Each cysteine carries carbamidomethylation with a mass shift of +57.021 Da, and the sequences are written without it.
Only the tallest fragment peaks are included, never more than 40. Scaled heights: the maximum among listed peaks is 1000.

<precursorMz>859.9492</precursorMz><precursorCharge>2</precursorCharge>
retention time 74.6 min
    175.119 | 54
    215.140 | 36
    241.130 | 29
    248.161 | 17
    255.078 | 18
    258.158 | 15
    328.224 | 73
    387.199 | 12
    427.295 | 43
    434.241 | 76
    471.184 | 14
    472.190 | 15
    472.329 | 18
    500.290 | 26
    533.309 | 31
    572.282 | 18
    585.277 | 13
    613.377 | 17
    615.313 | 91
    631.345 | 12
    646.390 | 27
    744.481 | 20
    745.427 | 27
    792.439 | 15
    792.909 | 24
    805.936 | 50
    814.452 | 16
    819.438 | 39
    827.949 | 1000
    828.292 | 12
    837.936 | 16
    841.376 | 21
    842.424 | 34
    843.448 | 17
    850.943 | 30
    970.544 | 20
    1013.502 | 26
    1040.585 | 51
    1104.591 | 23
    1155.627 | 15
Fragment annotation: y1 175.119, b2-NH3 241.130, b2 258.158, y3-NH3 387.199, b4 500.290, b5 615.313, y5 631.345, a7 814.452, prec-CH4SO++ 827.949, b7 842.424, prec-H2O++ 850.943, y9-CH4SO 1040.585, y9 1104.591
Interpretation: TRLEDLNM[Oxidation]VLNQTR
How sure: highly likely, 90%
Mods: oxidation on M8
Elemental formula: C70H123N23O25S
Mass error: +3.3 ppm
Matched intensity: 66%
Backbone bonds with an ion: 6 of 13
Protein match: V-type proton ATPase subunit a (A0A8R1WN65)
Location: 264-277
Stretches of unproven order: T1-R2, L3-E4, L6-N7, M8-V9, L10-T13

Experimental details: Sampled organism(s): Bombyx mori. Sample details: material: whole animal; time: pupa, day 3 post-pupation; stage: pupa. Protease: trypsin. The fragmentation method was HCD, and the measurements were made on Orbitrap Exploris 480.